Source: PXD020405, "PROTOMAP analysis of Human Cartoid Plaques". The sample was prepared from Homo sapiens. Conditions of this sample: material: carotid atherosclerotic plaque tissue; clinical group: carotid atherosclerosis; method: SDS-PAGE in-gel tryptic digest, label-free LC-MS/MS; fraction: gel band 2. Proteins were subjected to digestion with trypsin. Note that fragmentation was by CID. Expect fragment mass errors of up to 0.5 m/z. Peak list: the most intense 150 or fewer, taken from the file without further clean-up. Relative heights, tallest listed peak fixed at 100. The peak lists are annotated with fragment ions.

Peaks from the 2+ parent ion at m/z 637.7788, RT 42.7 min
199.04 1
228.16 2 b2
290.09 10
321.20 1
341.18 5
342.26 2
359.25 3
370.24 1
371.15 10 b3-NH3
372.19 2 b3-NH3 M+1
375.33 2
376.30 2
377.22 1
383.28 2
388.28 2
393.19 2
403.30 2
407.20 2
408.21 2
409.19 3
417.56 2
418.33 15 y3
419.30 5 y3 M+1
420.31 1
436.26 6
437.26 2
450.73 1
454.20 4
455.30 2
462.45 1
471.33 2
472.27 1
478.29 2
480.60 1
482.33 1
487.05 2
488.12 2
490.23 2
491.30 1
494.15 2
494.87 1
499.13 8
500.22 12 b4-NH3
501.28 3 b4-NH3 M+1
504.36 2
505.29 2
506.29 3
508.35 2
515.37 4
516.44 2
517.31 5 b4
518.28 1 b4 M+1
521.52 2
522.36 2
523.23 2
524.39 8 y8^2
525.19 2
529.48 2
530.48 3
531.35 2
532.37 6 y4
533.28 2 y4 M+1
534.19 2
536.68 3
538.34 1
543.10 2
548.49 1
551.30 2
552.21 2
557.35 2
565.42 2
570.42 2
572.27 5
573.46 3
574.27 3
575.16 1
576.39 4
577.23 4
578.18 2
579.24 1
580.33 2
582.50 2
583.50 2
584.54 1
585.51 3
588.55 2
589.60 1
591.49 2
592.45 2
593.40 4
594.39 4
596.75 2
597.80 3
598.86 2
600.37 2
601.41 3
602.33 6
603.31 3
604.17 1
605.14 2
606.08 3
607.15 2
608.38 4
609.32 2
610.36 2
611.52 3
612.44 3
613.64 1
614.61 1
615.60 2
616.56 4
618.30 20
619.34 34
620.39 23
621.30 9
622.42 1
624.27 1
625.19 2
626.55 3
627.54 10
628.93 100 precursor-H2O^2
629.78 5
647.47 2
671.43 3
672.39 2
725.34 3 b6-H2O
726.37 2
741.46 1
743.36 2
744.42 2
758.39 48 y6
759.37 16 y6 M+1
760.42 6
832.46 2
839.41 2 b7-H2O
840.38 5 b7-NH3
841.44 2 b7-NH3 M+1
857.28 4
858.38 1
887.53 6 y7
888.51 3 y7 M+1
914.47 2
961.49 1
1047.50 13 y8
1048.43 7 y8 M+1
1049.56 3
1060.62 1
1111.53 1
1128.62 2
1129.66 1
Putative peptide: QVC(cam)EPENPC(pam)K, 70%; else other, 30%
Neutral mass: 1273.543 Da